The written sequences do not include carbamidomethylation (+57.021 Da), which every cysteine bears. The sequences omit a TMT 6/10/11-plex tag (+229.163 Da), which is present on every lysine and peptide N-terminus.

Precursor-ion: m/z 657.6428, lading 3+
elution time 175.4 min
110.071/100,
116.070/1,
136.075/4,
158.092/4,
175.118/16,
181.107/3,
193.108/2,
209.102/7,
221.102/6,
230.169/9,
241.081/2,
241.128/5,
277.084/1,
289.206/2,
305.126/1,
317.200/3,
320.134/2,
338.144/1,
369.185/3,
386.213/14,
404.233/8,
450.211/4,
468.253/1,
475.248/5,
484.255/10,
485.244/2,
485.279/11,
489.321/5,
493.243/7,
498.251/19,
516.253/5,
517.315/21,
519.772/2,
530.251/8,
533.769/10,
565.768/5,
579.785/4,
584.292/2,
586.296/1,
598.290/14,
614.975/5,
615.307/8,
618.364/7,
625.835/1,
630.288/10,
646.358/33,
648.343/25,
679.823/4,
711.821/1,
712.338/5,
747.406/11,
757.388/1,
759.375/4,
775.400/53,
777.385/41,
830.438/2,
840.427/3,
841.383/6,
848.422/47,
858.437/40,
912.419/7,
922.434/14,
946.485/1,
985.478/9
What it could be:
#1 SSLEEM(ox)HAEYVGAM(ox)R 99%
Formula: C79[13C]4H132N21[15N]O29S2
Explained intensity: 81%
Neutral mass: 1969.907 Da
Residues whose order the peaks leave open: G12-M14
Assignments:
110.071	imm. H
136.075	imm. Y
158.092	y1-17
175.118	y1
181.107	internal HA-28
209.102	internal HA
230.169	whole tag
277.084	internal EM(ox)
289.206	a1
305.126	y2-17
317.200	b1
320.134	internal HAE-18
338.144	internal HAE
386.213	y4-64
404.233	b2
450.211	y4
485.279	y5-64
489.321	a3
517.315	b3
530.251	b7(2+)
565.768	b8(2+)
618.364	a4
630.288	b9(2+)
646.358	b4
648.343	y6-64
711.821	b10(2+)
712.338	y6
747.406	a5
757.388	b5-18
775.400	b5
777.385	y7-64
841.383	y7
848.422	y8-64
858.437	b6-64
912.419	y8
922.434	b6
985.478	y9-64

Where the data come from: In terms of species, the sample is from Chlamydomonas reinhardtii. Sample details: method: TMT 6-plex, Q Exactive Plus. For digestion, trypsin was used. Spectra were acquired by HCD fragmentation.